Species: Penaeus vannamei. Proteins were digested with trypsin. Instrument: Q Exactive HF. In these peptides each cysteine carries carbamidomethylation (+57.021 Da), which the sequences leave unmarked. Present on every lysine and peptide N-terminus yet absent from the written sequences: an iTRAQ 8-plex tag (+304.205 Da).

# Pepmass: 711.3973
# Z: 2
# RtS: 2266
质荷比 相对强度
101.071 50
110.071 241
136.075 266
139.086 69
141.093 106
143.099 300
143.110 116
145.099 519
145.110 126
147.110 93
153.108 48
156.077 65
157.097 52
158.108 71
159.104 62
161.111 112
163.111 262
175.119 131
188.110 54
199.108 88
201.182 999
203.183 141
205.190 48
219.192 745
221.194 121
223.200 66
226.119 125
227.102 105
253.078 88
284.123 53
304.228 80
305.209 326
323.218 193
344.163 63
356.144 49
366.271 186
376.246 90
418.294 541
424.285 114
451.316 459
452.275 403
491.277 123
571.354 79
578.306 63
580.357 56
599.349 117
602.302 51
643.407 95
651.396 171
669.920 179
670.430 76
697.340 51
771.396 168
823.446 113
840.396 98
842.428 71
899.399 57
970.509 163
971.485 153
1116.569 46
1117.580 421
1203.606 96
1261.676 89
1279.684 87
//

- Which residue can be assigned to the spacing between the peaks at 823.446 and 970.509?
  The step is 147.063; phenylalanine (F) has residue mass 147.068 and matches it.

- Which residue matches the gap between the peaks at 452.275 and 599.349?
  With a residue mass of 147.068, phenylalanine (F) matches the gap of 147.074.

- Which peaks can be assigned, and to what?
  451.32 -> y1 +K | 580.36 -> y2 +E | 651.40 -> y3 +A | 823.45 -> y5 +GD | 970.51 -> y6 +F | 452.28 -> b1 +F | 599.35 -> b2 +F | 771.40 -> b4 +GD | 842.43 -> b5 +A | 971.49 -> b6 +E | 424.29 -> a1 | 571.35 -> a2 | 305.21 -> intact tag

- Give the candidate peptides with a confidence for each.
  FFGDAEK (0.99)